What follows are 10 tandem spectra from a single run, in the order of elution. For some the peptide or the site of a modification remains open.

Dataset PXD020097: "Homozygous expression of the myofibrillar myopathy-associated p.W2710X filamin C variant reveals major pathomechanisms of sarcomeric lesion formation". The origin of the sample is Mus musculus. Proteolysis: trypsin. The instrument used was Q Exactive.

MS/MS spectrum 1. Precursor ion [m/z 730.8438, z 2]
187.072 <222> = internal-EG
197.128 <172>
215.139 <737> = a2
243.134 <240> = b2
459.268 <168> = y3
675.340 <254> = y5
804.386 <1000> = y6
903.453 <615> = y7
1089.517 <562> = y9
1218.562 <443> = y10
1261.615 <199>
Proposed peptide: ELEGEVESEQK(+27.99)R (fairly confident, 90%)
PTMs: formylation on K11
Intensity explained: 92%
Organism: Mus musculus
Order not fixed by the main ion series: E1-L2, G4-E5, S8-E9, Q10-R12

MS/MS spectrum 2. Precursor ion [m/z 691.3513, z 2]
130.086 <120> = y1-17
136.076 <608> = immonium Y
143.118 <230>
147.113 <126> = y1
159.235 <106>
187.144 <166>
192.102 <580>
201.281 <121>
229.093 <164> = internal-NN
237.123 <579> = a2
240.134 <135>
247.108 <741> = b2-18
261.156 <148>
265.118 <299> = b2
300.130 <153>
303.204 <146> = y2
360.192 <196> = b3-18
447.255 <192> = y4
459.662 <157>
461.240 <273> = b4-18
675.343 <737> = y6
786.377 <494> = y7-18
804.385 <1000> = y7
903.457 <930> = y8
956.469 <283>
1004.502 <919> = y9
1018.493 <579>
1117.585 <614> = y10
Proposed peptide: YTLTVENNSGK(+27.99)K (fairly confident, 90%)
PTMs: formylation on K11
Intensity explained: 75%
Organism: Mus musculus
Order not fixed by the main ion series: Y1-T2, S9-G10

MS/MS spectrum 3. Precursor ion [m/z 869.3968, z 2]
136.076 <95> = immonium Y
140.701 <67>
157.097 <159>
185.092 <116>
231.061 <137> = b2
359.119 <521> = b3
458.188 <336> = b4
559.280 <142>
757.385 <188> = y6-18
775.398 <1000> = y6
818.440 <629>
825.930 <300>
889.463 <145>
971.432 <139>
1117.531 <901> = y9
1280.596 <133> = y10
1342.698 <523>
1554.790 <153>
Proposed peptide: DDQVYPMNPPK(+27.99)YDK (doubtful, 35%)

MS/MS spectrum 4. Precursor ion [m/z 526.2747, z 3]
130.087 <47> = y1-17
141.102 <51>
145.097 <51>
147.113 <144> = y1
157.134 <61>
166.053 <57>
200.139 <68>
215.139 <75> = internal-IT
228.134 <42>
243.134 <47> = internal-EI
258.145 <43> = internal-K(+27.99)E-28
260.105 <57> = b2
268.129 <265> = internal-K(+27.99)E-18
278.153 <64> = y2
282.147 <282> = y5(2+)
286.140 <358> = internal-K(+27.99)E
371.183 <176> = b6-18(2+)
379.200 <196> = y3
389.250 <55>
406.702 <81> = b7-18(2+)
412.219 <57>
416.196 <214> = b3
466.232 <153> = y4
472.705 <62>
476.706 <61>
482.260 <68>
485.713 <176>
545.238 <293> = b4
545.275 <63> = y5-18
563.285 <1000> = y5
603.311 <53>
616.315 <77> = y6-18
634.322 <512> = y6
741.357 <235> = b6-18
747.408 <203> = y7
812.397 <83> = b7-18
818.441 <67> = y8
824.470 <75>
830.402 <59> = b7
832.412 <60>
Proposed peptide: MQK(+27.99)EITALAPSTMK (fairly confident, 85%)
PTMs: formylation on K3
Intensity explained: 83%
Order not fixed by the main ion series: M1-Q2, I5-T6

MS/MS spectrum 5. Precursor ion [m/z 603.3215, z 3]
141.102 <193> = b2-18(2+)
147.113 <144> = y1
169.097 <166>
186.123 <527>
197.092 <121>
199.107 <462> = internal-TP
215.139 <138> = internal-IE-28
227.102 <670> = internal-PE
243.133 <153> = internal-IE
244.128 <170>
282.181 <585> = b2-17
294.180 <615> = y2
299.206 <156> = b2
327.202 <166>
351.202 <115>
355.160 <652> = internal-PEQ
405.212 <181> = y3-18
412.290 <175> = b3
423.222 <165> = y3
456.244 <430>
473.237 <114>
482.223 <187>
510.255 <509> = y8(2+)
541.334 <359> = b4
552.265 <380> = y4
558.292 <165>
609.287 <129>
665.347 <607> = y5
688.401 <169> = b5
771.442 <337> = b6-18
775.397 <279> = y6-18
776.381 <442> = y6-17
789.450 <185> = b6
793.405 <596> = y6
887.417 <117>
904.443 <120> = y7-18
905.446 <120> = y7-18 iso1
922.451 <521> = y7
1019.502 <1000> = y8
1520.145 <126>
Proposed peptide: (+57.02)-IKIEFTPEQIEEFK (tentative, 60%) / IK(+57.02)IEFTPEQIEEFK (doubtful, 10%)

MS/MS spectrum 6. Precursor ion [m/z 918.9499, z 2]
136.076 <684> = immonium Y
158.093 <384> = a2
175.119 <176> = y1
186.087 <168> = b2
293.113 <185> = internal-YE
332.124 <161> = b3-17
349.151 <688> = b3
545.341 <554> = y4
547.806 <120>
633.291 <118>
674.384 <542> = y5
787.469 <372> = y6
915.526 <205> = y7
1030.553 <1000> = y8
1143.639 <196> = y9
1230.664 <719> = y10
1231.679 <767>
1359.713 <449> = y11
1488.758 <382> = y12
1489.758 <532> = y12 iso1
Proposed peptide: NAYEESLDQLETLK(+27.99)R (fairly confident, 90%)
PTMs: formylation on K14
Intensity explained: 88%
Order not fixed by the main ion series: N1-A2, T12-K14

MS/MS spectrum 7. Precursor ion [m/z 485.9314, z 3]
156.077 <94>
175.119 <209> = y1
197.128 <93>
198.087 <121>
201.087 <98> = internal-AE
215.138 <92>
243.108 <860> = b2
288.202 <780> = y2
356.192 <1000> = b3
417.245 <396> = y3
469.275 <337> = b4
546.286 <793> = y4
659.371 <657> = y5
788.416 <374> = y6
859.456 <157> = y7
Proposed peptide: (+57.02)-ANLLQAEIEELR (leaning, 75%)

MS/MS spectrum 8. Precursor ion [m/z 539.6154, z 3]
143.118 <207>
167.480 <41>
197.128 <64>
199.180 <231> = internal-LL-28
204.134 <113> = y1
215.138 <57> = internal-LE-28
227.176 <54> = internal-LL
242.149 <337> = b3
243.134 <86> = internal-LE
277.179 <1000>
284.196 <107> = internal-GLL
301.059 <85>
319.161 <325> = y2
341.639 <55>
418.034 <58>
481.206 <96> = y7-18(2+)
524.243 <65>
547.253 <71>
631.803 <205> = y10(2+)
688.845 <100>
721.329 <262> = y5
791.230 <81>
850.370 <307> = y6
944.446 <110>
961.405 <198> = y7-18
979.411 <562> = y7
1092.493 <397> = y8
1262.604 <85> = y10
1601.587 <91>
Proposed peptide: AGLLGLLEEMRDDK(+57.02) (tentative, 60%) / AGLLGLLEEMRDD(+57.02)K (doubtful, 10%)

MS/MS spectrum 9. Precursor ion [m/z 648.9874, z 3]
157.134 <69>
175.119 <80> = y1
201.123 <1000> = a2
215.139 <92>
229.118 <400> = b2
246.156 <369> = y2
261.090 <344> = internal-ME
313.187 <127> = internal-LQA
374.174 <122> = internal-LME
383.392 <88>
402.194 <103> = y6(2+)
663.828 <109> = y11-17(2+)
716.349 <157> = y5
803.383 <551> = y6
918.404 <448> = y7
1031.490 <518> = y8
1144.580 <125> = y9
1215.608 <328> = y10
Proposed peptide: DLMELQALIDSH(+57.02)FEAR (tentative, 60%) / DLMELQALIDSHFE(+57.02)AR (doubtful, 15%)

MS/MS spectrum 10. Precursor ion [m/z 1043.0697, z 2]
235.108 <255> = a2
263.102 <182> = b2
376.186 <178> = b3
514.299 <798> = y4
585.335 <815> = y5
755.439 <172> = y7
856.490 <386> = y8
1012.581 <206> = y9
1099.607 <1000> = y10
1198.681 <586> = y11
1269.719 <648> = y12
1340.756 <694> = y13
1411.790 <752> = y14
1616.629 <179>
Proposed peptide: DFLAGGIAAAVSK(+27.99)TAVAPIER (fairly confident, 90%)
PTMs: formylation on K13
Intensity explained: 97%
Organism: Mus musculus
Order not fixed by the main ion series: D1-F2, A4-I7, A15-V16, P18-R21